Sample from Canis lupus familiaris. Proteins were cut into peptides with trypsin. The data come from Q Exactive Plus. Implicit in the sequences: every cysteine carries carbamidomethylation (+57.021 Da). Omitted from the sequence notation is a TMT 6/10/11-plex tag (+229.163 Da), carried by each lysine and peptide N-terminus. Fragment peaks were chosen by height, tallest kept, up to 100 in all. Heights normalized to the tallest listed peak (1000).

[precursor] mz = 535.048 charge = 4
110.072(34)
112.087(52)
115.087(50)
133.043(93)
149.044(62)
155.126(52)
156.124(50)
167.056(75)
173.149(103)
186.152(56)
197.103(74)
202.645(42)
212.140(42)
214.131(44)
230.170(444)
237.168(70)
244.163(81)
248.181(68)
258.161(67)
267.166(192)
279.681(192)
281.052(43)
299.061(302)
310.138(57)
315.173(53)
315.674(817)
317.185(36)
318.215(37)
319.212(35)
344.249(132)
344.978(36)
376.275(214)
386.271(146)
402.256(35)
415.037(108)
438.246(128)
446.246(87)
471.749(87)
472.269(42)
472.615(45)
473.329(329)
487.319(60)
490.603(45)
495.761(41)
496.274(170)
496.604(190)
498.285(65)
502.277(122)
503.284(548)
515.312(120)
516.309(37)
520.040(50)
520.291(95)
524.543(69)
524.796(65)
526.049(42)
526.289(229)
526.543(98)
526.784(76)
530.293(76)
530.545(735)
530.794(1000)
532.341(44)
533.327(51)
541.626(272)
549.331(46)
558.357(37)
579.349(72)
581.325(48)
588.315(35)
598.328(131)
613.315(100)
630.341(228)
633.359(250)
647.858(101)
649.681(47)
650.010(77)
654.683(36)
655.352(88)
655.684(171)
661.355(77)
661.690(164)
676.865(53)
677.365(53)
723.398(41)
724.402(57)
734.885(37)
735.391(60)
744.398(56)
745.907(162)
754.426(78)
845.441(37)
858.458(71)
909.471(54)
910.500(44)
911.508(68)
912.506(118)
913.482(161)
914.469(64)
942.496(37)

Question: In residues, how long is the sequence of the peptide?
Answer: 14 residues.

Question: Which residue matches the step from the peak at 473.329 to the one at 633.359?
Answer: The spacing comes out at 160.030. That corresponds to cysteine (C) with carbamidomethylation, residue mass 160.031.

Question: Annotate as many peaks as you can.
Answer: 376.275: y1; 473.329: y2; 237.168: y2^2; 633.359: y3; 317.185: y3^2; 845.441: y5; 942.496: y6; 471.749: y6^2; 598.328: y8^2; 647.858: y9^2; 754.426: y11^2; 503.284: y11^3; 541.626: y12^3; 386.271: b1; 515.312: b2; 258.161: b2^2; 630.341: b3; 315.674: b3^2; 520.291: b7^2; 502.277: b11^3; 745.907: y11-NH3^2; 498.285: b2-NH3; 613.315: b3-NH3; 744.398: b11-NH3^2; 487.319: a2; 530.545: precursor-H2O^4; 530.794: precursor-NH3^4; 214.131: int. GR; 310.138: int. PPD; 112.087: immonium R-NH3; 133.043: immonium C(cam); 230.170: cleaved tag

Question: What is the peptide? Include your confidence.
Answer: {"REN[Deamidated]GRVPRPPDCPK": 0.99}

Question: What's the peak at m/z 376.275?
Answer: m/z 376.275, ion y1, the last residue (K), charge 1+.

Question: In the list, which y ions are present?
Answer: y1, y2, y3, y5, y6, y8, y9, y11 and y12.